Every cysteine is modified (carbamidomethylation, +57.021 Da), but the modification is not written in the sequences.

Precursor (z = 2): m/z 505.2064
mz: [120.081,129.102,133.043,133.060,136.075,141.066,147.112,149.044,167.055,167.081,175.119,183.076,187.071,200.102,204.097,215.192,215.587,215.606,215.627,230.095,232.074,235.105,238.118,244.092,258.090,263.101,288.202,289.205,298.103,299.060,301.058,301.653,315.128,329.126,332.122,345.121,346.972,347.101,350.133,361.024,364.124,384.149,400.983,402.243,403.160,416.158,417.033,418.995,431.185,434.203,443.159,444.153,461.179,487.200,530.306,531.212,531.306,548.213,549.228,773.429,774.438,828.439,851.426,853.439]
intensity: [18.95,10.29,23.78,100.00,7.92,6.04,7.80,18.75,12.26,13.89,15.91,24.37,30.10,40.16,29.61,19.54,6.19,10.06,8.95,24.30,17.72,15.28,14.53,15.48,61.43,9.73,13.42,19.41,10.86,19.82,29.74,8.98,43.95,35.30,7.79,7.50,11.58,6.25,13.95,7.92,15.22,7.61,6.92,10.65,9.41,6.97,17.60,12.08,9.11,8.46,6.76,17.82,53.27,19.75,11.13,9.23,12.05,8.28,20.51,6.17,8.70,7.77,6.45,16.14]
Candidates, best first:
  AQDFSPCAN, very high, 99%
Modified residues: only the fixed ones
Chemical formula: C41H60N12O16S
Theoretical neutral mass: 1008.3971 Da
Error: +1.1 ppm
Bonds covered: 7 of 8
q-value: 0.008
Protein: Mucin-2 (Fcgbpl1, E9PVG8)
Position in protein: 2573-2581
Order not fixed by the main ion series: A1-Q2
Ion assignments:
133.060  y1
461.179  y4
315.128  b3
200.102  b2
329.126  internal PCA
187.071  y2-NH3
204.097  y2
183.076  b2-NH3
133.043  imm(C(cam))
549.228  b5
120.081  imm(F)
444.153  y4-NH3
364.124  y3
350.133  internal DFS
298.103  b3-NH3
531.212  b5-H2O
548.213  y5
332.122  internal DFS-H2O
345.121  internal SPC
416.158  internal SPCA
347.101  y3-NH3

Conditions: The sample was sourced from Mus musculus. The sample: material: prostate tissue small extracellular vesicles; extract: ultracentrifugation with iodixanol density cushion. The digesting enzyme was trypsin. Instrument: Q Exactive HF (fragmentation by HCD).